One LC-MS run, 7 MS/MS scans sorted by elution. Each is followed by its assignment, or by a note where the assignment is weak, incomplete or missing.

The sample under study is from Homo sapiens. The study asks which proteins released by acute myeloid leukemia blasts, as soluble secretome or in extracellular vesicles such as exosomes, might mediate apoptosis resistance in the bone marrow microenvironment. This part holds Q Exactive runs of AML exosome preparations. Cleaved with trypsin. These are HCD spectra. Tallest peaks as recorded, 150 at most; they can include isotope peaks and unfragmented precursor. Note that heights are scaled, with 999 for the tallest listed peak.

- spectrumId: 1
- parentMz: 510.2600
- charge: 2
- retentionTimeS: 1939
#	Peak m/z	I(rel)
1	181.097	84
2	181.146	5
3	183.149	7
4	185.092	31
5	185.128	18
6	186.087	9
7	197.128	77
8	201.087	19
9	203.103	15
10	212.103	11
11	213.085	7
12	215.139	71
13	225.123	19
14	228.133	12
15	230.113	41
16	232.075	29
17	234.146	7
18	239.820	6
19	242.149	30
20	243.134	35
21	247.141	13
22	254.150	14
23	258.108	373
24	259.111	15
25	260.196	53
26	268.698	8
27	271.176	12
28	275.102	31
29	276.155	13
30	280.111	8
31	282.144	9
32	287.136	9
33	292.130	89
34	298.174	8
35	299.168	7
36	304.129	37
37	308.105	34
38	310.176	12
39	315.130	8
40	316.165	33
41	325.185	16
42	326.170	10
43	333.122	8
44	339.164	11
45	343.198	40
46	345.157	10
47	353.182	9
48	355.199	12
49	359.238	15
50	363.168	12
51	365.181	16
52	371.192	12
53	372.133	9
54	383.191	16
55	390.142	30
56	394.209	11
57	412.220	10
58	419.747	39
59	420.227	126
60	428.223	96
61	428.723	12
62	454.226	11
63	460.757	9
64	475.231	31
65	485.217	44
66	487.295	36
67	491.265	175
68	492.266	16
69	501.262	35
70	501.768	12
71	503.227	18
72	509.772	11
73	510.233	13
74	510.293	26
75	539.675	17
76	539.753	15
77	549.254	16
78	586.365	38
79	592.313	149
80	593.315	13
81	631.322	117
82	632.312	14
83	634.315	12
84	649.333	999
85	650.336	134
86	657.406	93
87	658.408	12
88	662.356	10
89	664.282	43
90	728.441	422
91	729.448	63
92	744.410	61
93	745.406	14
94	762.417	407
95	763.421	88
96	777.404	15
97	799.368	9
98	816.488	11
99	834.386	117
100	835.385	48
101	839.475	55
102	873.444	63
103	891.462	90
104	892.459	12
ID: GAELGTAC(+57.02)LK
Posterior probability: 0.99
Fragment annotation: [(201.09, "internal AE"), (215.14, "internal EL-CO"), (225.12, "internal EL-H2O"), (230.11, "a3"), (232.08, "internal AC(+57.02)"), (243.13, "internal EL"), (258.11, "b3"), (259.11, "b3 isotope"), (260.20, "y2"), (316.17, "y6-H2O++"), (333.12, "internal TAC(+57.02)"), (343.20, "a4"), (345.16, "internal AC(+57.02)L"), (353.18, "b4-H2O"), (371.19, "b4"), (390.14, "internal GTAC(+57.02)"), (420.23, "y3"), (491.27, "y4"), (492.27, "y4 isotope"), (501.26, "precursor-H2O++"), (501.77, "precursor-H2O++ isotope"), (592.31, "y5"), (593.32, "y5 isotope"), (631.32, "y6-H2O"), (632.31, "y6-NH3"), (649.33, "y6"), (650.34, "y6 isotope"), (744.41, "y7-H2O"), (762.42, "y7"), (763.42, "y7 isotope"), (873.44, "y8-H2O"), (891.46, "y8"), (892.46, "y8 isotope")]

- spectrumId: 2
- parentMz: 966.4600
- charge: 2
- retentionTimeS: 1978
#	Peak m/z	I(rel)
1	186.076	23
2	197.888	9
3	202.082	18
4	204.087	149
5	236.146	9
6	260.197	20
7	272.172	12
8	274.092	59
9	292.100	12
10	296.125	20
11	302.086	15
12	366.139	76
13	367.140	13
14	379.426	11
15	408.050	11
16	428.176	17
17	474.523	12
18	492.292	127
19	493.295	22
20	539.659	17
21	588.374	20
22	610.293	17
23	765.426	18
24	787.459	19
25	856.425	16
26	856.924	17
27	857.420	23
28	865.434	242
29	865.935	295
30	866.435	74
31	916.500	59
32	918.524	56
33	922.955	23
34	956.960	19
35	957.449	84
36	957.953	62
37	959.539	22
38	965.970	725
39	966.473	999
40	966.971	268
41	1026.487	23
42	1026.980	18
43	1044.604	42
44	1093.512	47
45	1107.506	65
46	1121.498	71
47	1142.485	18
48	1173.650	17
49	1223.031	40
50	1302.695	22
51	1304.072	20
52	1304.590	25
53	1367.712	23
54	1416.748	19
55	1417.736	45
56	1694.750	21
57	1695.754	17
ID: SNPSEN(+0.98)EEKEAQSQLIK
Posterior probability: 0.75
Competing matches: SN(+0.98)PSENEEKEAQSQLIK [0.15]; SNPSENEEKEAQSQLIK as its M+1 isotope [0.05]
Fragment annotation, taking the likeliest candidate: [(202.08, "b2"), (260.20, "y2"), (428.18, "internal NPSE"), (588.37, "y5"), (787.46, "y7"), (857.42, "y15-NH3++"), (865.94, "y15++"), (866.44, "y15++ isotope"), (916.50, "y8"), (922.96, "y16++"), (957.45, "precursor-H2O++"), (957.95, "precursor-H2O++ isotope"), (1044.60, "y9"), (1173.65, "y10"), (1302.70, "y11"), (1417.74, "y12")]

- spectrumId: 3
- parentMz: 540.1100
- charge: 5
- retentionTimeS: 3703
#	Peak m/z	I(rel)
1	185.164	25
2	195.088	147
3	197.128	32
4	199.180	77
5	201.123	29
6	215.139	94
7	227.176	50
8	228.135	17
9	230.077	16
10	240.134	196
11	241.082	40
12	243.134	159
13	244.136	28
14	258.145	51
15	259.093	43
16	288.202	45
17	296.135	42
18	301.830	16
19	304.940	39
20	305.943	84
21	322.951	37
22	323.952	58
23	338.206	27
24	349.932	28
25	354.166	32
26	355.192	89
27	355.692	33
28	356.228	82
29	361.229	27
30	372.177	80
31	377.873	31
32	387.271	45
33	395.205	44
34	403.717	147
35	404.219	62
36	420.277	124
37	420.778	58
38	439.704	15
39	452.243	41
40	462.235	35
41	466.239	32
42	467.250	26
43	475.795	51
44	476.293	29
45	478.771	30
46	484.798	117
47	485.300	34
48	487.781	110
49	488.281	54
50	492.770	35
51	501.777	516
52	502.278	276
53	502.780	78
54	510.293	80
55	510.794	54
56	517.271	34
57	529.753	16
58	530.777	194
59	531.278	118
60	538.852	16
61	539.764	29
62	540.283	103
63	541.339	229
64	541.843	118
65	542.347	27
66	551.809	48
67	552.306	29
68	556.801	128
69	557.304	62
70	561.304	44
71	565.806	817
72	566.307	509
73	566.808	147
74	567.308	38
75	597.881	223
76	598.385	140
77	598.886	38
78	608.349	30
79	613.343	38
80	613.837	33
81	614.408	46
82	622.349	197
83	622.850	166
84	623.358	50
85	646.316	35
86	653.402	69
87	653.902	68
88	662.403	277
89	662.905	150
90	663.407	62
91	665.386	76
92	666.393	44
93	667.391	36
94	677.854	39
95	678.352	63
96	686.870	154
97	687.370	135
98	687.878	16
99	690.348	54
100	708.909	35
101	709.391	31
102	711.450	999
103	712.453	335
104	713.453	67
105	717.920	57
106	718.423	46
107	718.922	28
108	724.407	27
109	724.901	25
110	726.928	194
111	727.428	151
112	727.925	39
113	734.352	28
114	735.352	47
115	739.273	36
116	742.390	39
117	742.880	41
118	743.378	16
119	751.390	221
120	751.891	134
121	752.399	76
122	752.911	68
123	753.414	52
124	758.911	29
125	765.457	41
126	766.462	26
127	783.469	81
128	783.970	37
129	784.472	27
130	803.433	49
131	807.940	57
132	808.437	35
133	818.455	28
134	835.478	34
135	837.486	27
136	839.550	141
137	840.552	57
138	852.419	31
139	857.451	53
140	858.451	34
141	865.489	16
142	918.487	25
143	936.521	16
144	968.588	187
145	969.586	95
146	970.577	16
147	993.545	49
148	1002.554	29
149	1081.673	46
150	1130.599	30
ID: HGTVASRPPVQIEELIEKPGGIIVR as its M+1 isotope
Posterior probability: 0.90
Fragment annotation: [(195.09, "b2"), (197.13, "internal PV"), (199.18, "internal LI-CO"), (201.12, "internal TV"), (215.14, "internal IE-CO"), (227.18, "internal LI"), (228.14, "internal VQ"), (240.13, "internal EK-H2O"), (241.08, "internal EE-H2O"), (243.13, "internal IE"), (244.14, "internal IE isotope"), (258.15, "internal EK"), (259.09, "internal EE"), (296.14, "b3"), (301.83, "b9+++"), (354.17, "internal IEE-H2O"), (355.19, "b7++"), (355.69, "b7++ isotope"), (356.23, "y7++"), (361.23, "y10+++"), (372.18, "internal IEE"), (387.27, "y3"), (395.21, "b4"), (403.72, "b8++"), (404.22, "b8++ isotope"), (420.28, "y8++"), (420.78, "y8++ isotope"), (452.24, "b9++"), (466.24, "b5"), (475.80, "y9-H2O++"), (476.29, "y9-H2O++ isotope"), (484.80, "y9++"), (485.30, "y9++ isotope"), (492.77, "b10-H2O++"), (501.78, "b10++"), (502.28, "b10++ isotope"), (502.78, "b10++ 2nd isotope"), (556.80, "b11-H2O++"), (557.30, "b11-H2O++ isotope"), (565.81, "b11++"), (566.31, "b11++ isotope"), (566.81, "b11++ 2nd isotope"), (567.31, "b11++ 3rd isotope"), (597.88, "y11++"), (598.39, "y11++ isotope"), (598.89, "y11++ 2nd isotope"), (613.34, "b12-H2O++"), (613.84, "b12-NH3++"), (622.35, "b12++"), (622.85, "b12++ isotope"), (623.36, "b12++ 2nd isotope"), (653.40, "y12-H2O++"), (653.90, "y12-H2O++ isotope"), (662.40, "y12++"), (662.91, "y12++ isotope"), (663.41, "y12++ 2nd isotope"), (678.35, "b13-NH3++"), (686.87, "b13++"), (687.37, "b13++ isotope"), (687.88, "b13++ 2nd isotope"), (711.45, "y7"), (712.45, "y7 isotope"), (713.45, "y7 2nd isotope"), (717.92, "y13-H2O++"), (718.42, "y13-H2O++ isotope"), (718.92, "y13-H2O++ 2nd isotope"), (726.93, "y13++"), (727.43, "y13++ isotope"), (727.93, "y13++ 2nd isotope"), (742.39, "b14-H2O++"), (742.88, "b14-NH3++"), (743.38, "b14-NH3++ isotope"), (751.39, "b14++"), (751.89, "b14++ isotope"), (752.40, "b14++ 2nd isotope"), (783.47, "y14++"), (783.97, "y14++ isotope"), (784.47, "y14++ 2nd isotope"), (807.94, "b15++"), (808.44, "b15++ isotope"), (839.55, "y8"), (840.55, "y8 isotope"), (968.59, "y9"), (969.59, "y9 isotope"), (1002.55, "b10"), (1081.67, "y10"), (1130.60, "b11")]

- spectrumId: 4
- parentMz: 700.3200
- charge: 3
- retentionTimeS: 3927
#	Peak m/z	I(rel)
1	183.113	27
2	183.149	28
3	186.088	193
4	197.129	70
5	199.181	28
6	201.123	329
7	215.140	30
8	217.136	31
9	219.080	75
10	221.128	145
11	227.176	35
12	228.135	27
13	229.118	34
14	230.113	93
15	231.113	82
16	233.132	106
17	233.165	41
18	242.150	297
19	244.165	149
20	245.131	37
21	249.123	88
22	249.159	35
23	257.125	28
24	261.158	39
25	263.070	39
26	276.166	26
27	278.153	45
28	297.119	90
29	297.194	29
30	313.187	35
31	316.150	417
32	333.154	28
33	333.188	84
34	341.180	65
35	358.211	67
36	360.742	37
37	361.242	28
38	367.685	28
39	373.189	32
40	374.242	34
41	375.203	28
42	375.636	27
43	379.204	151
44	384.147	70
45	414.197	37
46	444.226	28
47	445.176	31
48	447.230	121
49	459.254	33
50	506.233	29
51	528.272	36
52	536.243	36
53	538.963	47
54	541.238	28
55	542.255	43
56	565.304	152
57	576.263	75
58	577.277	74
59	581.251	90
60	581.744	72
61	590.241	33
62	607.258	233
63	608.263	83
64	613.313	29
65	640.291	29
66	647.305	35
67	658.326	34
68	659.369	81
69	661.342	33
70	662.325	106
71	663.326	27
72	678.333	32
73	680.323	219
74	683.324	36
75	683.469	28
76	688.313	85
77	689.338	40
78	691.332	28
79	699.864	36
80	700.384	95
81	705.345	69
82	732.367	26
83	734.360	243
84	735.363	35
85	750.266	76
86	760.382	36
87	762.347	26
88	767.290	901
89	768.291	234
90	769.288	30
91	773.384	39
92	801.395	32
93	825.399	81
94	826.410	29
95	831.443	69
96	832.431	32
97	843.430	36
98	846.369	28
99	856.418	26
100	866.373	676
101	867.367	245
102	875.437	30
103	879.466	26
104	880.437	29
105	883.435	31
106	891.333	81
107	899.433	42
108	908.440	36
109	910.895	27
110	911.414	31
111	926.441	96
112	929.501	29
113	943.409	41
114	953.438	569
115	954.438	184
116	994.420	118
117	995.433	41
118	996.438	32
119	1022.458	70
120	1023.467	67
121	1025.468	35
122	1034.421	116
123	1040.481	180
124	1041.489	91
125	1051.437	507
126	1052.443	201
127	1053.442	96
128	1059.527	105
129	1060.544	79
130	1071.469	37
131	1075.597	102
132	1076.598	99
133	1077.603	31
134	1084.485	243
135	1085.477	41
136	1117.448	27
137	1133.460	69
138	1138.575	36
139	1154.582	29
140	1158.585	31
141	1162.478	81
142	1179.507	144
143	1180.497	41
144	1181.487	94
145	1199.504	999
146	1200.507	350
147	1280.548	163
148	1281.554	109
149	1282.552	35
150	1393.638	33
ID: GALMAN(+0.98)FLTQGQVC(+57.02)C(+57.02)NGTR
Posterior probability: 0.70
Competing matches: GALMANFLTQGQVC(+57.02)C(+57.02)NGTR as its M+1 isotope [0.25]
Either deamidation, or the instrument picked a heavier isotope.
Fragment annotation, taking the likeliest candidate: [(242.15, "b3"), (276.17, "y2"), (333.19, "y3"), (373.19, "b4"), (375.64, "y6-NH3++"), (384.15, "y6++"), (444.23, "b5"), (447.23, "y4"), (541.24, "b6-H2O"), (581.25, "y10-H2O++"), (581.74, "y10-NH3++"), (590.24, "y5-NH3"), (607.26, "y5"), (608.26, "y5 isotope"), (688.31, "b7-H2O"), (750.27, "y6-NH3"), (762.35, "y13-NH3++"), (767.29, "y6"), (768.29, "y6 isotope"), (769.29, "y6 2nd isotope"), (801.40, "b8-H2O"), (866.37, "y7"), (994.42, "y8"), (1034.42, "y9-NH3"), (1051.44, "y9"), (1052.44, "y9 isotope"), (1053.44, "y9 2nd isotope"), (1162.48, "y10-NH3"), (1179.51, "y10"), (1280.55, "y11"), (1281.55, "y11 isotope"), (1282.55, "y11 2nd isotope"), (1393.64, "y12")]

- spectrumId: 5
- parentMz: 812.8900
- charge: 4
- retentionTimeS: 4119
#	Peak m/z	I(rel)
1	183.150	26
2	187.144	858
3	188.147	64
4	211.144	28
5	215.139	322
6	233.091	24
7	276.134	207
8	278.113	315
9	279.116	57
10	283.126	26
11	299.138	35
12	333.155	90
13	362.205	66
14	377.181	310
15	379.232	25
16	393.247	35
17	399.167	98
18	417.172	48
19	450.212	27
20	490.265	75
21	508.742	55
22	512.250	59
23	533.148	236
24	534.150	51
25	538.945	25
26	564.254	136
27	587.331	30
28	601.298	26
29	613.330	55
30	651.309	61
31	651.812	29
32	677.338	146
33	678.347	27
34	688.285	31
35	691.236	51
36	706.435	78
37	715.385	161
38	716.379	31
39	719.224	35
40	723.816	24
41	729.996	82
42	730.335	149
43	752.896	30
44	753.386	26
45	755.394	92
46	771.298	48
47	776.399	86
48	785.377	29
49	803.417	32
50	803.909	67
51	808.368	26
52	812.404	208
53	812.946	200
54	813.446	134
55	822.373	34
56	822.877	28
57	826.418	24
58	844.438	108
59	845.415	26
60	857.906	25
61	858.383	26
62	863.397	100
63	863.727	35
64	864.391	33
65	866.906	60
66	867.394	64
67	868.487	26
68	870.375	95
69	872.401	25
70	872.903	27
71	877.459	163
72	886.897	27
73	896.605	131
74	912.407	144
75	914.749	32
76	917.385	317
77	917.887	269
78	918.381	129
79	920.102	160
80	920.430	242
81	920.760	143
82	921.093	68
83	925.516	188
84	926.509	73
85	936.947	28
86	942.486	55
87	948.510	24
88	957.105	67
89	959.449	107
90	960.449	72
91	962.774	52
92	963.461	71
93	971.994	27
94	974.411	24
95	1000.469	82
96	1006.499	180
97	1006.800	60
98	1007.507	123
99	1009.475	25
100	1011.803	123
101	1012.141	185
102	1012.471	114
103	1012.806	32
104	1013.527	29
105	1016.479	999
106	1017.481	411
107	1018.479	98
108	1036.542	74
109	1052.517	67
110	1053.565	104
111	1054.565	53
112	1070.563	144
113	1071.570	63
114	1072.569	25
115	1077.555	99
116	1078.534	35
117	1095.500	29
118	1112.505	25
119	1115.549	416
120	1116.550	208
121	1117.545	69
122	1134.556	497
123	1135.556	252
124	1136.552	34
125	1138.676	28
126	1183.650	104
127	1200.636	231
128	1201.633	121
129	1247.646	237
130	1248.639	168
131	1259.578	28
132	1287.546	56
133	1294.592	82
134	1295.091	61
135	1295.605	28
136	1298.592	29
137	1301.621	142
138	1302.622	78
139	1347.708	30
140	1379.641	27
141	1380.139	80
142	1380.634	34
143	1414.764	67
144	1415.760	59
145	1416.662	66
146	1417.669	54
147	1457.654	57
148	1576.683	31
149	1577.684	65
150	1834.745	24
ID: TIFQGIAAK(+42.01)VGTGEPC(+57.02)C(+57.02)DWVGDEGAGHFVK
Posterior probability: 0.85
Competing matches: (+42.01)-TIFQGIAAKVGTGEPC(+57.02)C(+57.02)DWVGDEGAGHFVK [0.15]
These differ only in where the modification sits.
Fragment annotation, taking the likeliest candidate: [(187.14, "a2"), (188.15, "a2 isotope"), (215.14, "b2"), (333.16, "internal FQG"), (362.21, "b3"), (393.25, "y3"), (490.27, "b4"), (508.74, "y10++"), (533.15, "internal PC(+57.02)C(+57.02)D"), (534.15, "internal PC(+57.02)C(+57.02)D isotope"), (587.33, "y5"), (651.31, "y12++"), (651.81, "y12++ isotope"), (715.39, "y7"), (719.22, "internal PC(+57.02)C(+57.02)DW"), (808.37, "precursor-H2O++++"), (826.42, "y8-H2O"), (844.44, "y8"), (917.39, "y16++"), (917.89, "y16++ isotope"), (918.38, "y16++ 2nd isotope"), (959.45, "y9"), (960.45, "y9 isotope"), (1016.48, "y10"), (1017.48, "y10 isotope"), (1018.48, "y10 2nd isotope"), (1115.55, "y11"), (1116.55, "y11 isotope"), (1117.55, "y11 2nd isotope"), (1259.58, "y23++"), (1287.55, "b24-NH3++"), (1301.62, "y12"), (1302.62, "y12 isotope"), (1380.14, "y26++"), (1380.63, "y26++ isotope"), (1416.66, "y13"), (1417.67, "y13 isotope"), (1576.68, "y14")]

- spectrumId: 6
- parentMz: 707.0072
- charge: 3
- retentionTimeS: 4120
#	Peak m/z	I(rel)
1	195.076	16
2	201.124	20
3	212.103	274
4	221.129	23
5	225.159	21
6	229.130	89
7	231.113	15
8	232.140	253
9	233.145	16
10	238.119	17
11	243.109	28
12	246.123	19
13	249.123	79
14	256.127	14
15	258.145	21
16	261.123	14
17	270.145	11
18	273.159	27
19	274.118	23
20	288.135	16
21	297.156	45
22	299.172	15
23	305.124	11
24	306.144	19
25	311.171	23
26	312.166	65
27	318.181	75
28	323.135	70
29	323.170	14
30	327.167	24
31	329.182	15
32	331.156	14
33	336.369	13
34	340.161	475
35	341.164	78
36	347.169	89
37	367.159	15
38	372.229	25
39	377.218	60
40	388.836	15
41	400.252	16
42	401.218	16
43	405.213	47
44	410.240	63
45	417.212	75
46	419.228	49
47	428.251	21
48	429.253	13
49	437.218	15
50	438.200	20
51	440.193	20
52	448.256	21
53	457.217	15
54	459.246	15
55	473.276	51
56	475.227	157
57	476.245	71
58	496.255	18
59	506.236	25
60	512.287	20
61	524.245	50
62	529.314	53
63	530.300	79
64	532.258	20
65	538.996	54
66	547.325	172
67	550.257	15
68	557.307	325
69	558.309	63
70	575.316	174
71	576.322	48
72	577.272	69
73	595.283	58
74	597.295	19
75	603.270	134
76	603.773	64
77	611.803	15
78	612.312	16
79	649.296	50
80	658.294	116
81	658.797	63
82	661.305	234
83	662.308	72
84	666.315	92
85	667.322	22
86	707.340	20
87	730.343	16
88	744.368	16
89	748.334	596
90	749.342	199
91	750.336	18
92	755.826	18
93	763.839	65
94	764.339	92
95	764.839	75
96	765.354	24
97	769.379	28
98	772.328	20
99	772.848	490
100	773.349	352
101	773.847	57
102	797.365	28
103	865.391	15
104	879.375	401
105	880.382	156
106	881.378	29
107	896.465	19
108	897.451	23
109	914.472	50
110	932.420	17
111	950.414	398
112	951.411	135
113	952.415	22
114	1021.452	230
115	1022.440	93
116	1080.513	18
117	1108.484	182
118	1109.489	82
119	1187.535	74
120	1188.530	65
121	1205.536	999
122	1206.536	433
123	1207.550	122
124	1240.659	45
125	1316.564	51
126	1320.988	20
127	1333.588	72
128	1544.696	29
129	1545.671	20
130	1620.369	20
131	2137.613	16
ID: GLFTGVPNQPSAAMSWQDGR
Posterior probability: 0.99
Fragment annotation: [(212.10, "internal PN"), (221.13, "internal FT-CO"), (231.11, "internal FT-H2O"), (232.14, "y2"), (233.15, "y2 isotope"), (238.12, "y4++"), (243.11, "internal NQ"), (246.12, "internal SW-CO"), (249.12, "internal FT"), (256.13, "internal PSA"), (258.15, "internal TGV"), (274.12, "internal SW"), (288.14, "internal FTG-H2O"), (306.14, "internal FTG"), (311.17, "internal VPN"), (318.18, "b3"), (327.17, "internal PSAA"), (331.16, "y5++"), (340.16, "internal PNQ"), (341.16, "internal PNQ isotope"), (347.17, "y3"), (401.22, "b4-H2O"), (405.21, "internal FTGV"), (419.23, "b4"), (440.19, "y7++"), (448.26, "a5"), (457.22, "y4-H2O"), (475.23, "y4"), (476.25, "b5"), (524.25, "internal PNQPS"), (547.33, "a6"), (557.31, "b6-H2O"), (558.31, "b6-H2O isotope"), (575.32, "b6"), (576.32, "b6 isotope"), (595.28, "internal PNQPSA"), (603.27, "y11++"), (603.77, "y11++ isotope"), (658.29, "y12-H2O++"), (658.80, "y12-H2O++ isotope"), (661.31, "y5"), (662.31, "y5 isotope"), (748.33, "y6"), (749.34, "y6 isotope"), (763.84, "y14-H2O++"), (764.34, "y14-NH3++"), (764.84, "y14-NH3++ isotope"), (769.38, "b8-NH3"), (772.85, "y14++"), (773.35, "y14++ isotope"), (773.85, "y14++ 2nd isotope"), (879.38, "y7"), (880.38, "y7 isotope"), (881.38, "y7 2nd isotope"), (896.47, "b9-H2O"), (897.45, "b9-NH3"), (914.47, "b9"), (950.41, "y8"), (951.41, "y8 isotope"), (952.42, "y8 2nd isotope"), (1021.45, "y9"), (1108.48, "y10"), (1109.49, "y10 isotope"), (1187.54, "y11-H2O"), (1188.53, "y11-H2O isotope"), (1205.54, "y11"), (1206.54, "y11 isotope"), (1207.55, "y11 2nd isotope"), (1316.56, "y12-NH3"), (1333.59, "y12"), (1544.70, "y14")]

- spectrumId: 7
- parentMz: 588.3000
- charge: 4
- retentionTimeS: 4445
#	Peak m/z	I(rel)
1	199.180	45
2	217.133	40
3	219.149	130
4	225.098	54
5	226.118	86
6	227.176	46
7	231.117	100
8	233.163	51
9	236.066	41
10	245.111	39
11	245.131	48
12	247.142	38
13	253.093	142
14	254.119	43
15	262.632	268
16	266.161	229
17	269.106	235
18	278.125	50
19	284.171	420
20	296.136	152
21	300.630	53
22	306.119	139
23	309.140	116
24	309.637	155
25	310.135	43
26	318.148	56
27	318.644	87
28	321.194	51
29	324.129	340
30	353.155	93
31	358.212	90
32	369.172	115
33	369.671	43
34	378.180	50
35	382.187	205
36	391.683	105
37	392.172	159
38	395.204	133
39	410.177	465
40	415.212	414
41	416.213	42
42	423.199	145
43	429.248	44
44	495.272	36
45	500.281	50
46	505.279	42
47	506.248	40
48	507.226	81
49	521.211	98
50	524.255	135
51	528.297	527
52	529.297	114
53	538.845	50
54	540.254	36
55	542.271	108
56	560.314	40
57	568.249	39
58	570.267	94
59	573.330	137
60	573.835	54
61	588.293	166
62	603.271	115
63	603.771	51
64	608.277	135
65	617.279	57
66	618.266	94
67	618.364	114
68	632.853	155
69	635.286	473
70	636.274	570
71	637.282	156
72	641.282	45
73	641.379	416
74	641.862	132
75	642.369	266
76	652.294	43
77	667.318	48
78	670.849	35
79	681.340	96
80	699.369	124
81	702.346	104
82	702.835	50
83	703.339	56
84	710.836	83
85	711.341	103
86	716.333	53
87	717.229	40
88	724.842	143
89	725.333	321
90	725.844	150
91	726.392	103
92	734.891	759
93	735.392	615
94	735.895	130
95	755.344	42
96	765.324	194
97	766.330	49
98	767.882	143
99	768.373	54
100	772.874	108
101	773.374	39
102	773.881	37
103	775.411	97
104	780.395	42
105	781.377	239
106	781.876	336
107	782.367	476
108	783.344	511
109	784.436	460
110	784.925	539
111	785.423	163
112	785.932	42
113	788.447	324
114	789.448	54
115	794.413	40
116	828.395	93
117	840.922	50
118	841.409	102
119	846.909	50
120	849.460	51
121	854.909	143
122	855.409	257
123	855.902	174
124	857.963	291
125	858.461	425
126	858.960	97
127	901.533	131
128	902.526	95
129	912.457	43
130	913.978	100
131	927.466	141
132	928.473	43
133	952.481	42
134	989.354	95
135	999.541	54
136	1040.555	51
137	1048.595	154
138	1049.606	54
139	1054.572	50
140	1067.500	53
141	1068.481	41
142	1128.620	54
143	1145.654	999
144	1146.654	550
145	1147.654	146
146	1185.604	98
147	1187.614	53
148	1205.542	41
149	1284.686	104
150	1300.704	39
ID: TGHGGPQ(+0.98)FVADHPFLFLIMHK
Posterior probability: 0.65
Competing matches: TGHGGPQFVADHPFLFLIMHK as its M+1 isotope [0.35]
Either deamidation, or the instrument picked a heavier isotope.
Fragment annotation, taking the likeliest candidate: [(199.18, "internal LI-CO"), (219.15, "internal FV-CO"), (225.10, "internal DH-CO"), (227.18, "internal LI"), (245.11, "b6-H2O++"), (245.13, "internal IM"), (247.14, "internal FV"), (253.09, "internal DH"), (254.12, "b6++"), (266.16, "y2-H2O"), (269.11, "internal MH"), (278.13, "b3-H2O"), (284.17, "y2"), (296.14, "b3"), (309.64, "b7-H2O++"), (318.64, "b7++"), (321.19, "y5++"), (324.13, "internal ADH"), (353.16, "b4"), (358.21, "internal PFL"), (382.19, "internal HPF"), (392.17, "b8++"), (410.18, "b5"), (415.21, "y3"), (416.21, "y3 isotope"), (423.20, "internal VADH"), (495.27, "internal HPFL"), (505.28, "internal PFLF"), (507.23, "b6"), (528.30, "y4"), (529.30, "y4 isotope"), (573.33, "y9++"), (573.84, "y9++ isotope"), (603.27, "b12++"), (603.77, "b12++ isotope"), (608.28, "a7"), (618.27, "b7-H2O"), (618.36, "internal PFLFL"), (636.27, "b7"), (637.28, "b7 isotope"), (641.38, "y5"), (641.86, "y10++"), (699.37, "y11++"), (716.33, "b14-H2O++"), (725.33, "b14++"), (734.89, "y12++"), (735.39, "y12++ isotope"), (735.90, "y12++ 2nd isotope"), (755.34, "a8"), (765.32, "b8-H2O"), (766.33, "b8-H2O isotope"), (772.87, "b15-H2O++"), (773.37, "b15-H2O++ isotope"), (773.88, "b15-H2O++ 2nd isotope"), (775.41, "y13-H2O++"), (781.88, "b15++"), (783.34, "b8"), (784.44, "y13++"), (788.45, "y6"), (789.45, "y6 isotope"), (849.46, "y14-NH3++"), (855.41, "b16++"), (857.96, "y14++"), (858.46, "y14++ isotope"), (858.96, "y14++ 2nd isotope"), (901.53, "y7"), (913.98, "y15-NH3++"), (1048.60, "y8"), (1049.61, "y8 isotope"), (1068.48, "b11"), (1128.62, "y9-NH3"), (1145.65, "y9"), (1146.65, "y9 isotope"), (1147.65, "y9 2nd isotope"), (1205.54, "b12")]